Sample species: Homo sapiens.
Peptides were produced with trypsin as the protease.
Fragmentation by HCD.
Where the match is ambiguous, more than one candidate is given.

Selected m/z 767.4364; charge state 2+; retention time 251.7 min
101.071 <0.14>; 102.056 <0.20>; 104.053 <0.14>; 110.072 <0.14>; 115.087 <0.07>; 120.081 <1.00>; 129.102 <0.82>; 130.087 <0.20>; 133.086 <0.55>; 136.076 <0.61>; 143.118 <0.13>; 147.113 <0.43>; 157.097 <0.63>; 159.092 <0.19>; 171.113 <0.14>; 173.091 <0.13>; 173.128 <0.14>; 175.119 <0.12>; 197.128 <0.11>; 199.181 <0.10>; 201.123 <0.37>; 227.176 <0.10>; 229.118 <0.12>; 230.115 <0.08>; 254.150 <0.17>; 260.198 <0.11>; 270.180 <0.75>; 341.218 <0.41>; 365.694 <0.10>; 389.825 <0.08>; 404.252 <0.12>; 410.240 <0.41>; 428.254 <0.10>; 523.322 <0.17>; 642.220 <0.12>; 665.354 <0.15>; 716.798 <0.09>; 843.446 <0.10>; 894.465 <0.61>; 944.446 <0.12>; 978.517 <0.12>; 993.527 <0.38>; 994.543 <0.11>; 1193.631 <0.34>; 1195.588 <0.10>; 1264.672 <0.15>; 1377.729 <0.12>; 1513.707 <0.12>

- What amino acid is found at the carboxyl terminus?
  K (lysine).

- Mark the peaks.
  147.113 (y1) | 260.198 (y2) | 404.252 (y4) | 665.354 (y6) | 894.465 (y8) | 993.527 (y9) | 1193.631 (y11) | 1264.672 (y12) | 157.097 (b1) | 270.180 (b2) | 341.218 (b3) | 428.254 (b4) | 130.087 (y1-NH3) | 410.240 (b4-H2O) | 523.322 (b5-H2O) | 129.102 (a1) | 143.118 (int(GL-CO)) | 171.113 (int(GL)) | 173.128 (int(SL-CO)) | 201.123 (int(SL)) | 230.115 (int(TQ)) | 101.071 (immonium Q) | 120.081 (immonium F)

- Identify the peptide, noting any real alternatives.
  [Carbamyl]-ILASLVTQFNSGLK
ID confidence: 99%